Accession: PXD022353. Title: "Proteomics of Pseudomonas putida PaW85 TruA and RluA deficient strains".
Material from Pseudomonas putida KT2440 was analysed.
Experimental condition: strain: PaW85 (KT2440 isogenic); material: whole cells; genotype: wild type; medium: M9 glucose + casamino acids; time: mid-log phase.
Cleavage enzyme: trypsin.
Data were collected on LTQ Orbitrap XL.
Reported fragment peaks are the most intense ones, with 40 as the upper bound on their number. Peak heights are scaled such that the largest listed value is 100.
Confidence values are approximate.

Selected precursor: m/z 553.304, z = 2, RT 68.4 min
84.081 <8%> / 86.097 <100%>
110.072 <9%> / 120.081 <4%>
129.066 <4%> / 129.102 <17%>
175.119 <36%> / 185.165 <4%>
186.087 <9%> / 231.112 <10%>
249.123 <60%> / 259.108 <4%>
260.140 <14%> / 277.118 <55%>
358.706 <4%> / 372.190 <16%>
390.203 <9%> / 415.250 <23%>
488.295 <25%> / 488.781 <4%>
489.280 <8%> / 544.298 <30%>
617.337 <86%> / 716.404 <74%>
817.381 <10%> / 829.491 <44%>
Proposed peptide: EFLVENAKR
Posterior probability: 0.99
Alternative assignments: nothing close
Molecular formula: C49H80N14O15 | Source protein: Peptidyl-prolyl cis-trans isomerase (fklB-I, Q88Q14) | Protein's organism: Pseudomonas putida
Explained peaks: 84.081: imm. K-NH3, 86.097: imm. L/I, 120.081: imm. F, 175.119: y1, 186.087: NA internal, 249.123: a2, 259.108: b2-H2O, 277.118: b2, 358.706: y6 2+, 372.190: b3-H2O, 390.203: b3, 415.250: y7 2+, 488.295: y4, 488.781: y8 2+, 544.298: precursor-H2O 2+, 617.337: y5, 716.404: y6, 829.491: y7